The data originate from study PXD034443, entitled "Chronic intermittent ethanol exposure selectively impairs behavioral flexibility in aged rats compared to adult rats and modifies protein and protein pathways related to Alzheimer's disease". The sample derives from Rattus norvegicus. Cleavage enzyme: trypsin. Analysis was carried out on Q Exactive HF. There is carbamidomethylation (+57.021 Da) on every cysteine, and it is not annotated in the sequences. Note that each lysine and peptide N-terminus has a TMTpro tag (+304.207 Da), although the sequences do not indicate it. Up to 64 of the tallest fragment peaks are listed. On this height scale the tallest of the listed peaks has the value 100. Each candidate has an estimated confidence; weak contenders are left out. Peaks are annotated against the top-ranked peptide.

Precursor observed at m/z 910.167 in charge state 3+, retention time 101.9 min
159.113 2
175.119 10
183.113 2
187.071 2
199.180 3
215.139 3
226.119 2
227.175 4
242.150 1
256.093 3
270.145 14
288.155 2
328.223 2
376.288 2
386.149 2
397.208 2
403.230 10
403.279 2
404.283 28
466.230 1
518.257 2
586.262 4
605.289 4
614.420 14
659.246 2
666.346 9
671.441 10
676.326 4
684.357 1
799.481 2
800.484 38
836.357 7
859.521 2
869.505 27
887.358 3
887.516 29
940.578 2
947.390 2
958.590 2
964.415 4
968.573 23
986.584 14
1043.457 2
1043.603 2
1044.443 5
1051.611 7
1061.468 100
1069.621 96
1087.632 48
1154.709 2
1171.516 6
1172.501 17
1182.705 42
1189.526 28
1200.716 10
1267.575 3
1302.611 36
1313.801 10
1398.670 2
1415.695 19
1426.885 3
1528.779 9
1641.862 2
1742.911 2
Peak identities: 175.119 = y1 | 187.071 = internal GE | 199.180 = internal LL-CO | 215.139 = internal TL | 226.119 = internal QP | 227.175 = internal LL | 242.150 = internal IQ | 270.145 = internal SVT-H2O | 288.155 = internal SVT | 328.223 = internal TLL | 376.288 = a1 | 386.149 = internal PQC | 397.208 = internal PLGE | 403.230 = y3 | 404.283 = b1 | 518.257 = y4 | 586.262 = y10-H2O^2+ | 605.289 = y5 | 614.420 = b3 | 659.246 = internal PQCASD | 671.441 = b4 | 676.326 = y6 | 800.484 = b5 | 836.357 = y7 | 859.521 = a6 | 869.505 = b6-H2O | 887.516 = b6 | 947.390 = y8-NH3 | 958.590 = a7 | 964.415 = y8 | 968.573 = b7-H2O | 986.584 = b7 | 1043.457 = y9-H2O | 1044.443 = y9-NH3 | 1061.468 = y9 | 1069.621 = b8-H2O | 1087.632 = b8 | 1171.516 = y10-H2O | 1172.501 = y10-NH3 | 1182.705 = b9-H2O | 1189.526 = y10 | 1200.716 = b9 | 1302.611 = y11 | 1313.801 = b10 | 1398.670 = y12-NH3 | 1415.695 = y12 | 1426.885 = b11 | 1528.779 = y13 | 1641.862 = y14 | 1742.911 = y15
Match: VPLGESVTLLLIQPQCASDLDR (confident)
Elemental formula: C113[13C]7H203N29[15N]2O38S
Calculated mass: 2727.4802 Da
Intensity explained: 94%
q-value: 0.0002
Taxon: Rattus norvegicus
Stretches of unproven order: P2-L3, L20-D21